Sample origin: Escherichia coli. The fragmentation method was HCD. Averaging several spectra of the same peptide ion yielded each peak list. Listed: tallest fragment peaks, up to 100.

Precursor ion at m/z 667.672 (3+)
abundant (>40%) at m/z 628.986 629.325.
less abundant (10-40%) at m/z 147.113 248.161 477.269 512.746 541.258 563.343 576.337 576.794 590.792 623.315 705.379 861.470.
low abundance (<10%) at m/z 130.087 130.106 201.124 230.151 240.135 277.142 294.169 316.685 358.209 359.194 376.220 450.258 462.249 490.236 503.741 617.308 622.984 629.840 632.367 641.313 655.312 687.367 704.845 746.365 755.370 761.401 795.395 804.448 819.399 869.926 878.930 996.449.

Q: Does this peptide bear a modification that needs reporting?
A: Yes, it carries carbamidomethylation on C6 and carbamidomethylation on C9.

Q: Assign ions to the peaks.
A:
| m/z | ion |
|---|---|
| 130.087 | y1-17 |
| 147.113 | y1 |
| 230.151 | y2-18 |
| 248.161 | y2 |
| 277.142 | b2-17 |
| 294.169 | b2 |
| 358.209 | y3-18 |
| 359.194 | y3-17 |
| 376.220 | y3 |
| 450.258 | b4 |
| 477.269 | y4 |
| 563.343 | b5 |
| 576.337 | y5 |
| 687.367 | y6-18 |
| 705.379 | y6 |
| 804.448 | y7 |
| 861.470 | y8 |

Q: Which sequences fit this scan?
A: HRGVIC(cam)EKC(cam)GVEVTQTK
Estimated probability: 99%
Also possible: none close

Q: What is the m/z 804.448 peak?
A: At m/z 804.448 the ion is y7, which denotes the last 7 residues (VEVTQTK), charge 1+.